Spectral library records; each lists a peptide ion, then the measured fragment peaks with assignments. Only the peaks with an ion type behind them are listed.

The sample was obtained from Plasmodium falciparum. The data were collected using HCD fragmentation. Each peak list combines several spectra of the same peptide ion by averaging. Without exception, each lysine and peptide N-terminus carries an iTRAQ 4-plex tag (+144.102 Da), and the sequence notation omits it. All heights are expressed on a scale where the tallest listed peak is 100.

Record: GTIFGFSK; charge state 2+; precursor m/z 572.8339
145.109 28 tag ion
202.129 12 b1
275.183 11 a2
285.167 7 b2-H2O
291.215 100 y1
303.178 13 b2
378.247 38 y2
388.267 40 a3
398.252 9 b3-H2O
416.262 16 b3
525.315 40 y3
535.336 10 a4
563.331 17 b4
563.829 21 prec-H2O^2
582.336 72 y4
620.353 10 b5
729.405 61 y5
842.488 9 y6
Chance of being right: 0.99